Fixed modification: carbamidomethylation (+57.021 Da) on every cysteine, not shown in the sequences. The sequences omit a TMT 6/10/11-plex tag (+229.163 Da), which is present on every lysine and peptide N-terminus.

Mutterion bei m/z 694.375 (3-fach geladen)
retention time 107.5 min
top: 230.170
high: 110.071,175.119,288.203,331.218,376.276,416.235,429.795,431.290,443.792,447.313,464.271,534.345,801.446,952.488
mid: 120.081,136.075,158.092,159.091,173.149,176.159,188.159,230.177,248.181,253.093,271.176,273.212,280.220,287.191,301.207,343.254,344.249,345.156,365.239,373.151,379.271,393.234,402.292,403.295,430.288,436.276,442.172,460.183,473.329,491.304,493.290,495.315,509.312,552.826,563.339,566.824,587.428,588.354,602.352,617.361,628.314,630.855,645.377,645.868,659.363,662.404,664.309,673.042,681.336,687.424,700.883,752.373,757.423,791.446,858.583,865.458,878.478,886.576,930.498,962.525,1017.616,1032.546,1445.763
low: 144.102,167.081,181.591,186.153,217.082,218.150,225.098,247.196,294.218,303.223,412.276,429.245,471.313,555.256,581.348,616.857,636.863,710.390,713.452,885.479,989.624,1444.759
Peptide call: ADPDKFQGM[Oxidation]ISELR
P(correct): 99%
Close rivals: n/a
Formula: C85[13C]8H151N21[15N]2O28S | Calculated mass: 2080.1029 Da
Peaks accounted for: 175.119 [y1 +R], 288.203 [y2 +L], 617.361 [y5 +ISE], 301.207 [b1 +A], 416.235 [b2 +D], 628.314 [b4 +PD], 493.290 [b5 2+ +K], 566.824 [b6 2+ +F], 630.855 [b7 2+ +Q], 659.363 [b8 2+ +G], 158.092 [y1-NH3], 271.176 [y2-NH3], 757.423 [y7-CH4SO], 885.479 [y8-CH4SO], 1032.546 [y9-CH4SO], 273.212 [a1], 673.042 [p-CH4SO 3+], 120.081 [imm. F], 230.170 [intact tag]
Likely co-fragmented peptide: KLGEMWSEQSAK/3 at m/z 694.39, with 376.276 [y1], 447.313 [y2], 534.345 [y3], 662.404 [y4], 791.446 [y5], 878.478 [y6], 886.576 [b4], 1017.616 [b5]

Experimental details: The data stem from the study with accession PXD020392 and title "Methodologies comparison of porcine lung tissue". organism=Sus scrofa domesticus. The sample: material: lung tissue; tmt mix: control and hydrogen sulfide inhalation lung samples; fraction: fraction 4. The sample was digested using trypsin. Instrument and fragmentation method: Orbitrap Fusion Lumos, HCD.